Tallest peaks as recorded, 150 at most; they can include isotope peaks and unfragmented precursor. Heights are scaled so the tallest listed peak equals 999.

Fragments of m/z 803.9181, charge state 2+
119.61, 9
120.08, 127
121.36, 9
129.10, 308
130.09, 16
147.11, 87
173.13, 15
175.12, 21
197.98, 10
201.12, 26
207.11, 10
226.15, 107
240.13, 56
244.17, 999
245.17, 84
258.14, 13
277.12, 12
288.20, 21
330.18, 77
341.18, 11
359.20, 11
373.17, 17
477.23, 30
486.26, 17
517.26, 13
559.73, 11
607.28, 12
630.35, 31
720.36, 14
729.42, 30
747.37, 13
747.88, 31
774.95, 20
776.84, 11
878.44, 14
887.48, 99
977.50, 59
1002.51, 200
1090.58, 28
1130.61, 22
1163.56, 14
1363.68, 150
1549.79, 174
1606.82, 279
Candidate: ISFEKDSAVLSADPK 99%
Mods: none
Elemental formula: C71H115N17O25
Monoisotopic mass: 1605.8250 Da
Error: -2.1 ppm
Bonds covered: 11 of 14
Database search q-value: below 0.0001
Precursor neutral mass: 1605.822 Da
Order not fixed by the main ion series: F3-E4, S7-A8, S11-A12
Ions assigned: immonium F = 120.08, y1-H2O = 129.10, y1-NH3 = 130.09, y1 = 147.11, a2 = 173.13, b2 = 201.12, y2-H2O = 226.15, internal EK-H2O = 240.13, y2 = 244.17, y2 isotope = 245.17, internal EK = 258.14, internal FE = 277.12, b3-H2O = 330.18, y3-H2O = 341.18, y3 = 359.20, internal EKD = 373.17, b4 = 477.23, y5 = 517.26, y6 = 630.35, b6 = 720.36, y7 = 729.42, y14++ = 747.37, b8 = 878.44, y9 = 887.48, b9 = 977.50, y10 = 1002.51, b10 = 1090.58, y11 = 1130.61, b13 = 1363.68

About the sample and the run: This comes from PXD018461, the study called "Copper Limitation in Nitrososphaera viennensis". Sample: Nitrososphaera viennensis EN76. Sample conditions: strain: EN76; material: cells; treatment: copper limitation (TETA chelator); time: 13 days; extract: TRIzol protein extract. Enzyme used for proteolysis: trypsin. MS used: Q Exactive Plus. Fragment peaks have been charge-reduced to 1+ wherever their charge could be determined.